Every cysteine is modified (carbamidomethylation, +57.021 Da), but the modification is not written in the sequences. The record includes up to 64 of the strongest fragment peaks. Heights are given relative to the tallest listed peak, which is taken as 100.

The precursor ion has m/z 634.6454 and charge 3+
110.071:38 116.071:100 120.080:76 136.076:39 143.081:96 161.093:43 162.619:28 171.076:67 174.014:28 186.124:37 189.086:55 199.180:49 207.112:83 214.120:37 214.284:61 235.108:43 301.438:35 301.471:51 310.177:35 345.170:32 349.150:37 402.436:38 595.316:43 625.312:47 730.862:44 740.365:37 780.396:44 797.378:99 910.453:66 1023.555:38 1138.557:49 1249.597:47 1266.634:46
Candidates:
- STSFNVQDLLSDREYK (almost certain)
PTMs: none; Molecular formula: C82H128N22O30; Calculated monoisotopic mass: 1900.9167 Da; Mass error: -1.2 ppm; Share of listed intensity explained: 61%; Backbone bonds with an ion: 9 of 15; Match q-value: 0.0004; Order taken from the database: S1-T2, S3-F4, N5-V6, S11-D12, R13-E14, Y15-K16
Fragment annotation: 120.080 = imm(F), 136.076 = imm(Y), 161.093 = a2, 171.076 = b2-H2O, 186.124 = int NV-CO, 189.086 = b2, 207.112 = int SF-CO, 214.120 = int NV, 235.108 = int SF, 310.177 = y2, 349.150 = int SFN, 595.316 = y4, 625.312 = y10-NH3^2, 740.365 = y12^2, 797.378 = y6, 910.453 = y7, 1023.555 = y8, 1138.557 = y9, 1249.597 = y10-NH3, 1266.634 = y10

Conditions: organism=Sus scrofa domesticus. Protein cleavage by trypsin. Measured on Q Exactive HF (HCD).